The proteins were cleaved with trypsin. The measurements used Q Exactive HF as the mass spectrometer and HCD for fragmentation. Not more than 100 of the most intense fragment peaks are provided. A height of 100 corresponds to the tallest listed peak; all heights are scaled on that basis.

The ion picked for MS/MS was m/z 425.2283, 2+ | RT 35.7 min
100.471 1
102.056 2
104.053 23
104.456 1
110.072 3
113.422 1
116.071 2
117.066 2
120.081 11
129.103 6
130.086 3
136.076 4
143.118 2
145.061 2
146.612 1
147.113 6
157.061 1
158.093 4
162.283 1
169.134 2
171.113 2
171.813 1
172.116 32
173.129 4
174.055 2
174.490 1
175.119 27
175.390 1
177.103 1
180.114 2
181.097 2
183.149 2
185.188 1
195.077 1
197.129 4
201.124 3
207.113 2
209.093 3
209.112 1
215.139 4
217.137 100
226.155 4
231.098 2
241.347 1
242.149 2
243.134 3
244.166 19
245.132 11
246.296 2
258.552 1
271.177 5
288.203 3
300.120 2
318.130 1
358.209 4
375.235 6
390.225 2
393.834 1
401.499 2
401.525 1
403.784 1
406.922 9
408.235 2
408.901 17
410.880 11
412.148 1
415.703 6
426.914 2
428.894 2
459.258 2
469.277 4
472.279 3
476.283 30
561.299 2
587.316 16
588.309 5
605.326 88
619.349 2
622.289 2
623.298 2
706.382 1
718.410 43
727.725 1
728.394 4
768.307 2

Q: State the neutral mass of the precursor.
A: 848.442 Da, from (m/z − 1.00728) × 2.

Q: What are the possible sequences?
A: MLETSLR
Reliability: very strong

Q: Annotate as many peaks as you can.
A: a2 (217.14); y5 (605.33); y6 (718.41); y4 (476.28); y1 (175.12); imm(M) (104.05); y5-H2O (587.32); b2 (245.13); y3 (375.24); y2-NH3 (271.18); int(SL-CO) (173.13); int(LE-CO) (215.14); y1-NH3 (158.09); y3-NH3 (358.21); int(SL) (201.12); y2 (288.20); int(LE) (243.13); int(ETS-H2O) (300.12); imm(E) (102.06); y4-NH3 (459.26); int(ET) (231.10); int(ETS) (318.13)